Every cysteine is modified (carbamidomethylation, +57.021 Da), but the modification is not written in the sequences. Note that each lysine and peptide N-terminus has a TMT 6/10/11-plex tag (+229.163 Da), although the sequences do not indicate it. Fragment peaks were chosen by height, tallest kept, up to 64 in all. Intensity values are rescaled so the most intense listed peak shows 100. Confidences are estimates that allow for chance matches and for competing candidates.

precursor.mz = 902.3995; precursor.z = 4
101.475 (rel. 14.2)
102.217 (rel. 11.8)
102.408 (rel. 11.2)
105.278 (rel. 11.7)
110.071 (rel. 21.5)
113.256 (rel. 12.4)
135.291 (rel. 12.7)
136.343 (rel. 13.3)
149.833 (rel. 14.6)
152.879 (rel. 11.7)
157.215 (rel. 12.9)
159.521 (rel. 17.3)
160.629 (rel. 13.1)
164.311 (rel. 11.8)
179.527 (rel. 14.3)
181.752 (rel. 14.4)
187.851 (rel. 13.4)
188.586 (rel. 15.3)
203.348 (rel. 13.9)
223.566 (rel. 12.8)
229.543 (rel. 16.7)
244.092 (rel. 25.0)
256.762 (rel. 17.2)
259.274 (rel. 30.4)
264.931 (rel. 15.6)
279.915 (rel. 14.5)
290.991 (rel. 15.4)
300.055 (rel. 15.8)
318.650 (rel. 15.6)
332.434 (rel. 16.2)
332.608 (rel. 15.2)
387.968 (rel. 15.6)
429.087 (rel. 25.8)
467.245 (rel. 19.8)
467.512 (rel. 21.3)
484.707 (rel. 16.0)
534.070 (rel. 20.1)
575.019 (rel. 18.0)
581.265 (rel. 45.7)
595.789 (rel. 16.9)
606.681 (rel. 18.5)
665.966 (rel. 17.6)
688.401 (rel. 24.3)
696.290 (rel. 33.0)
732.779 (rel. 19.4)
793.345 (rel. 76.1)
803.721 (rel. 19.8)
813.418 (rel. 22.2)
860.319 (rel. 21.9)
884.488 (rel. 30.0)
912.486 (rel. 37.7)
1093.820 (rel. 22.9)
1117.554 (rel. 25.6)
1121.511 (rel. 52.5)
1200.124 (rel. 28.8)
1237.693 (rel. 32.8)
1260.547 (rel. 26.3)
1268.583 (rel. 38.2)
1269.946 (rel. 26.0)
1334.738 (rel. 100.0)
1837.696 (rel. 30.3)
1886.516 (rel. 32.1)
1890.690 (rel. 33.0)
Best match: GFANGHVHWDDEDSNNENAFGGTLPDGEYGR
Confidence: 60%
Measured neutral mass: 3605.569 Da
Assignments:
y5	581.265
y6	696.290
y7	793.345
y11	1121.511
y12	1268.583
b6	813.418
b7	912.486
a7	884.488
Imm-H	110.071

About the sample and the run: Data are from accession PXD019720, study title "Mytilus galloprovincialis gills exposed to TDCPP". Taxon: Mytilus galloprovincialis. Proteins were proteolysed with trypsin. What were the spectra measured on? LTQ Orbitrap Elite.